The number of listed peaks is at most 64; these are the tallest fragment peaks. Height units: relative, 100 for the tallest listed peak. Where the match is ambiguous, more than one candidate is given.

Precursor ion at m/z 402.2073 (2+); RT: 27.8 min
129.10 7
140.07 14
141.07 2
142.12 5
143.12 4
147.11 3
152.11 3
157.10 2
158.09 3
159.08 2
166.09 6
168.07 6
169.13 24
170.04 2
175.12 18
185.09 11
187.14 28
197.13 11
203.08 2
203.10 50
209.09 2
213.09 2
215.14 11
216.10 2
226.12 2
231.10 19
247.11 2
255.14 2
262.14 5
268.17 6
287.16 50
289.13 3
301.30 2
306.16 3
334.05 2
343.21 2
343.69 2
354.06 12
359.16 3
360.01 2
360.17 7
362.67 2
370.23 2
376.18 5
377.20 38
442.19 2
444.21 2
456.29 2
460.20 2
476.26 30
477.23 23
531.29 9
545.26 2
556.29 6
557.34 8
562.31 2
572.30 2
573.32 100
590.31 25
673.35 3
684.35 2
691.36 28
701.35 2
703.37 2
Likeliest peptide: TEPVAMR
Match confidence: 99%
Other contenders: none
Mods: none
Chemical formula: C33H58N10O11S
Calculated mass: 802.4007 Da
Matched intensity: 58%
Cleavages seen: 5 of 6
Species: Chlamydomonas reinhardtii
Order taken from the database: T1-E2
Peaks accounted for: 158.09 y1-NH3+ | 169.13 PV-CO internal | 175.12 y1+ | 197.13 PV internal | 203.08 AM internal | 203.10 a2+ | 213.09 b2-H2O+ | 231.10 b2+ | 268.17 PVA internal | 287.16 y5++ | 289.13 y2-NH3+ | 306.16 y2+ | 360.17 y3-NH3+ | 377.20 y3+ | 476.26 y4+ | 556.29 y5-NH3+ | 573.32 y5+ | 684.35 y6-H2O+

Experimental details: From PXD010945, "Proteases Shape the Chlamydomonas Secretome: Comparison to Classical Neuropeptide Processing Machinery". Sample organism: Chlamydomonas reinhardtii. Protease used: trypsin. The data come from Orbitrap Fusion.